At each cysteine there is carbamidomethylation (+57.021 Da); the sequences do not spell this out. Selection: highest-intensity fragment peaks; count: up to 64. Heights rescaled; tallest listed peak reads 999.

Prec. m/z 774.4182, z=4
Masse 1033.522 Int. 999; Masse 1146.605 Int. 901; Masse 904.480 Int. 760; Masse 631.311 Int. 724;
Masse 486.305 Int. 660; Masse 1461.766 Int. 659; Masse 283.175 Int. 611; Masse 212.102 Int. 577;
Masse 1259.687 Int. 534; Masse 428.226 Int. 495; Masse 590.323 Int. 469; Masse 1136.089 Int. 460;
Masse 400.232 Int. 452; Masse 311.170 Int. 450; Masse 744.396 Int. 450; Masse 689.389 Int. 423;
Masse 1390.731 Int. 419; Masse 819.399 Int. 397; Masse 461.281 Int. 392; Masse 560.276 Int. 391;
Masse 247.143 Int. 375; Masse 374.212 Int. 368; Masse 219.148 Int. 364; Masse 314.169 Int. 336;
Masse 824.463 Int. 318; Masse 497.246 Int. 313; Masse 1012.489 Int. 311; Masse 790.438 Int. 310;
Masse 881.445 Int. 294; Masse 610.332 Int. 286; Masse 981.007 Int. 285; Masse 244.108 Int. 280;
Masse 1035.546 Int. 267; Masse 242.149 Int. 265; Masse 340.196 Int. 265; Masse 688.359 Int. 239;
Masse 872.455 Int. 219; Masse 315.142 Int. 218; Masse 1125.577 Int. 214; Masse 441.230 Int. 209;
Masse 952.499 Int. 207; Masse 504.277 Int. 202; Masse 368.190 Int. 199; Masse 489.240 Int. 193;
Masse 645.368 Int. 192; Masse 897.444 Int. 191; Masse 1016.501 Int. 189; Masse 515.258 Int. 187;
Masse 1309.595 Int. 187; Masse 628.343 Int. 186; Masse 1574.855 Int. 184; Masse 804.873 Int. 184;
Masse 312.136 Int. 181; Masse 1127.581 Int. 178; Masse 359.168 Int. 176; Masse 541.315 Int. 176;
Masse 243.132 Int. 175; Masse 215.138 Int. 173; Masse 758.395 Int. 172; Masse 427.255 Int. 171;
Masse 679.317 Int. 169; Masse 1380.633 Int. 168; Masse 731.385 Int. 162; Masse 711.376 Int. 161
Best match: LAGWISPVPGGVGPMTIAMLLENTVESAKR, very likely, 90%
PTMs: none | Calculated monoisotopic mass: 3093.6355 Da | Error: +2.6 ppm | Bonds covered: 18 of 29 | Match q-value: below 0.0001 | Source protein: Bifunctional protein FolD (folD, A0A0K2G8C4) | Residues: 252-281 | Order not shown by the fragments: L1-G3, P7-V8, P9-V12, P14-T16, S27-R30
What each peak is: y4+ (461.281), y5+ (590.323), y6+ (689.389), y7+ (790.438), y8+ (904.480), y9+ (1033.522), y10+ (1146.605), y11+ (1259.687), y12+ (1390.731), y13+ (1461.766), y13++ (731.385), y14+ (1574.855), y17++ (952.499), y18++ (981.007), y22++ (1136.089), b3+ (242.149), b4+ (428.226), b5+ (541.315), b6+ (628.343), b8+ (824.463), y9-NH3+ (1016.501), y22-NH3++ (1127.581), b6-H2O+ (610.332), a4+ (400.232), internal PGG (212.102), internal TI (215.138), internal LE (243.132), internal GW (244.108), internal VPGG (311.170), internal AGW (315.142), internal PGGVG (368.190)

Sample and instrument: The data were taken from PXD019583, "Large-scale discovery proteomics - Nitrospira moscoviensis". Sample organism: Nitrospira moscoviensis. Deep discovery proteomics of the nitrite-oxidizing bacterium Nitrospira moscoviensis grown on nitrite in a membrane bioreactor, to confirm expression of a genome-scale metabolic model. A soluble/whole-cell protein digest was split into 8 high pH reversed-phase fractions, and a membrane protein fraction was digested with five protease schemes; each was injected in duplicate. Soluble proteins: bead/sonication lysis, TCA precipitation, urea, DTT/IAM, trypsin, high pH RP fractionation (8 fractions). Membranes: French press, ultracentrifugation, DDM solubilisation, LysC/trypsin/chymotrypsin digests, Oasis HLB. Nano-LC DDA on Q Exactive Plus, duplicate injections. Recorded for this sample: run type: fraction series; strain: M-1; genome: NZ_CP011801.1; material: cells; medium: NOB mineral salts medium with nitrite; setting: membrane bioreactor, steady state; extract: soluble protein fraction, high pH reversed-phase fractionated; fraction: high pH fraction 8. The digest was prepared with trypsin.